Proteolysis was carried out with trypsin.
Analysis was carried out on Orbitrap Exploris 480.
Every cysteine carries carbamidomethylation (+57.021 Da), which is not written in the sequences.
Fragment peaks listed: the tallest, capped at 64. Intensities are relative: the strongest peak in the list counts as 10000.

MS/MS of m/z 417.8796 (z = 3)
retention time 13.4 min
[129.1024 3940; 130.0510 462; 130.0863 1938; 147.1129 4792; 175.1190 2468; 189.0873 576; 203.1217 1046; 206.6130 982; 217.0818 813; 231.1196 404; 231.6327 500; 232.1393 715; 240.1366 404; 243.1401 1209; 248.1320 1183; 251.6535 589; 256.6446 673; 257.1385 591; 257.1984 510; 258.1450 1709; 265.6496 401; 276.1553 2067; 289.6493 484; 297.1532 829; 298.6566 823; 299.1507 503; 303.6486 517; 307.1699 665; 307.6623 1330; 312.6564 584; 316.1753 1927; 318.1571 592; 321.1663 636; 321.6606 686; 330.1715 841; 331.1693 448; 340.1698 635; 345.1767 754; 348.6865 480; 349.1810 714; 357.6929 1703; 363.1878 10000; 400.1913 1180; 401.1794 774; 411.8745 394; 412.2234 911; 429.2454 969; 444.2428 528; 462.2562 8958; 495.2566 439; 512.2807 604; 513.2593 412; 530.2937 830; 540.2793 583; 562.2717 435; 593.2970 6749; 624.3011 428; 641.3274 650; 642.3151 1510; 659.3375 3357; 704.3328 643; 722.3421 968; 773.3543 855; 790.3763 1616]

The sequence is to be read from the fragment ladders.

Converting the precursor at m/z 417.8796 (3+) to neutral mass gives 1250.617 Da.

Here is the y series, read from the C-terminus and starting from water plus a proton (19.018):
y1 147.1129: +128.0951 = K
y2 276.1553: +129.0424 = E
y3 363.1878: +87.0325 = S
y4 462.2562: +99.0684 = V
y5 593.2970: +131.0408 = M
y6 722.3421: +129.0451 = E
Step from the last y ion to MH+: 529.28 = an unread stretch

The b ladder begins at 1.007 (a proton) and is read from the N-terminus:
b2 257.1984: +256.1911 = tentatively K + K
b4 429.2454: +172.0470 = a gap that fits D + G (order open)
b5 530.2937: +101.0483 = T
b6 659.3375: +129.0438 = E
b7 790.3763: +131.0388 = M

Reading, N- to C-terminus: [gap 256.1911][gap 172.0470]TEMVSEK (unresolved stretches are given as masses).

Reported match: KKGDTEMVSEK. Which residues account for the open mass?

256.1911 = KK (calculated 256.190)
172.0470 = GD (calculated 172.048)
The whole peptide comes to 1250.618 Da, against 1250.617 measured.

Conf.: almost certain, 99%
Matched peaks:
147.11	y1
276.16	y2
363.19	y3
462.26	y4
231.63	y4++
593.30	y5
297.15	y5++
722.34	y6
562.27	y10++
257.20	b2
129.10	b2++
429.25	b4
530.29	b5
265.65	b5++
659.34	b6
330.17	b6++
790.38	b7
130.09	y1-NH3
258.15	y2-H2O
345.18	y3-H2O
444.24	y4-H2O
704.33	y6-H2O
412.22	b4-NH3
206.61	b4-NH3++
512.28	b5-H2O
256.64	b5-H2O++
257.14	b5-NH3++
641.33	b6-H2O
642.32	b6-NH3
321.17	b6-H2O++
321.66	b6-NH3++
773.35	b7-NH3
411.87	precursor-H2O+++
189.09	internal-DT-CO
217.08	internal-DT